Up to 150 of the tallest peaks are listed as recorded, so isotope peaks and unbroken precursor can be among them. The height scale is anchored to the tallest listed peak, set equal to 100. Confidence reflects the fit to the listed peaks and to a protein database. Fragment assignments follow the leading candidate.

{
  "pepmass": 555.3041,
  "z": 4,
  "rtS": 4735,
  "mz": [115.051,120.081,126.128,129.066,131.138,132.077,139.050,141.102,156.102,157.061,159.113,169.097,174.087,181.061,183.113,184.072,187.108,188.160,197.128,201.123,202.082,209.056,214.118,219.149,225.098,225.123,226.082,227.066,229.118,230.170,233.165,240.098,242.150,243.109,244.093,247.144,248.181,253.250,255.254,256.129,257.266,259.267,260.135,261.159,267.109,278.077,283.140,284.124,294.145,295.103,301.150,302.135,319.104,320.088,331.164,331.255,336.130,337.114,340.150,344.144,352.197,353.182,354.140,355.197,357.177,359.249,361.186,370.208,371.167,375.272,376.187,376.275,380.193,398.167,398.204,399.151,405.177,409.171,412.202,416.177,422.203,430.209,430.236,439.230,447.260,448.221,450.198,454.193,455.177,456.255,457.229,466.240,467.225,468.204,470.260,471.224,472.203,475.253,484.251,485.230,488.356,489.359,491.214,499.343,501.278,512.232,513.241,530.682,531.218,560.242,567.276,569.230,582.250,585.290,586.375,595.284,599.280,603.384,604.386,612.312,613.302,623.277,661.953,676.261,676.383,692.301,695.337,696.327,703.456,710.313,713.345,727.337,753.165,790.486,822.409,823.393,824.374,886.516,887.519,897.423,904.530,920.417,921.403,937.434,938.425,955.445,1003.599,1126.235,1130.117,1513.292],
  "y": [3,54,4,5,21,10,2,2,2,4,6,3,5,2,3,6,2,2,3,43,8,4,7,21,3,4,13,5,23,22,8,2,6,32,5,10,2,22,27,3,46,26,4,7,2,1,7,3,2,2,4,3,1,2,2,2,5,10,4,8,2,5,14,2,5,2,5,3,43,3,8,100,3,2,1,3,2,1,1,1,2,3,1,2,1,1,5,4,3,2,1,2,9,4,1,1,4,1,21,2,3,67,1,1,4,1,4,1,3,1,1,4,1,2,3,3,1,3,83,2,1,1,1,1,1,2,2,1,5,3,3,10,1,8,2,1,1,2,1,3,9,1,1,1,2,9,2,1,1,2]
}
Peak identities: 120.081 Imm-F, 126.128 tag reporter, 131.138 tag reporter, 159.113 SV-CO internal, 169.097 SV-H2O internal, 174.087 NS-CO internal, 184.072 NS-H2O internal, 187.108 SV internal, 201.123 DL-CO internal, 202.082 NS internal, 214.118 VN internal, 219.149 FV-CO internal, 225.098 b2-H2O, 226.082 b2-NH3, 229.118 DL internal, 230.170 cleaved tag, 233.165 LF-CO internal, 242.150 QL internal, 243.109 b2, 244.093 QD internal, 247.144 FV internal, 261.159 LF internal, 283.140 VNS-H2O internal, 284.124 SVD-H2O internal, 301.150 VNS internal, 302.135 SVD internal, 344.144 DLD internal, 354.140 b3-NH3, 357.177 LQD internal, 359.249 y1-NH3, 361.186 FVN internal, 370.208 QQL internal, 371.167 b3, 376.187 DLF internal, 376.275 y1, 416.177 NSVD internal, 448.221 FVNS internal, 456.255 a4, 457.229 DLDL internal, 466.240 b4-H2O, 467.225 b4-NH3, 470.260 LQDL internal, 472.203 QDLD internal, 475.253 DLFV internal, 484.251 b4, 489.359 y2, 586.375 y3-H2O, 595.284 b5-NH3, 604.386 y3, 612.312 b5, 703.456 y4, 710.313 b6-NH3, 727.337 b6, 790.486 y5, 822.409 b7-H2O, 823.393 b7-NH3, 886.516 y6-H2O, 887.519 y6-H2O iso1, 904.530 y6, 937.434 b8-H2O, 938.425 b8-NH3, 955.445 b8, 1003.599 y7
Interpretation: NQQLQDLDLFVNSVDLK[TMT6plex]
Estimated probability: 0.50
Runners-up: NQQLQDLDIFVNSVDIK[TMT6plex] (0.50)
Neutral mass: 2217.187 Da

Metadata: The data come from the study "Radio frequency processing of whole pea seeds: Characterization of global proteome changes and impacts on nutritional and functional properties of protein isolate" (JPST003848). Taxon: Lathyrus oleraceus subsp. oleraceus. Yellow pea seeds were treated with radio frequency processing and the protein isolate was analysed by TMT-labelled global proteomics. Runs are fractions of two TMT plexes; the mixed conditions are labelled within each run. Sample details: material: seed protein isolate. Proteins were digested with trypsin. Instrument = Q Exactive.